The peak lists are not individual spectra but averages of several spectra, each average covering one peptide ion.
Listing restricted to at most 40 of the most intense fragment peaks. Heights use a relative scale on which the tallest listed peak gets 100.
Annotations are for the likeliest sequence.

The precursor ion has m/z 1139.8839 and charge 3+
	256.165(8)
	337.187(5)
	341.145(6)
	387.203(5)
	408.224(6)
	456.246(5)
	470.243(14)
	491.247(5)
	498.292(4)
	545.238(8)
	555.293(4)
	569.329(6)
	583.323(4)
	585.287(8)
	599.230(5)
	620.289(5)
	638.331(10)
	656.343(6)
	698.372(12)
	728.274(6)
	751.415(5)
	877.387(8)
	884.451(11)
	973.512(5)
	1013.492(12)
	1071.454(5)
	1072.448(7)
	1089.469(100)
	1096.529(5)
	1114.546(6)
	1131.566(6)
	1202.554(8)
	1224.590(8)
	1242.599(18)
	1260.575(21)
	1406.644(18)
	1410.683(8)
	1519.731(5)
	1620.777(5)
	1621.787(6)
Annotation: 491.247 y4 | 620.289 y5 | 877.387 y7 | 1089.469 y9 | 545.238 y9(2+) | 1202.554 y10 | 1406.644 y12 | 1519.731 y13 | 1620.777 y14 | 256.165 b3 | 498.292 b5 | 569.329 b6 | 698.372 b7 | 884.451 b8 | 1013.492 b9 | 1114.546 b10 | 1071.454 y9-H2O | 1072.448 y9-NH3 | 1096.529 b10-H2O | 337.187 int. PAPA | 341.145 int. PDQ | 387.203 int. PAAF | 408.224 int. PAPAA | 555.293 int. PAPAAF | 599.230 int. PDQEE | 728.274 int. PDQEEE | 1621.787 y14+i
Possible peptides: {"LAAIEAEWETQ[Deamidated]PAPAAFTLFGIPDQEEETNK": "99%"}
Formula: C154H229N35O53; Calculated mass: 3416.6300 Da; Residues the ladder does not order: L1-A3, I4-E5, Q11-F17, F20-G21, P23-D24, Q25-E26, E28-K31

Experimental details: Organism: Escherichia coli. Fragmentation mode: HCD.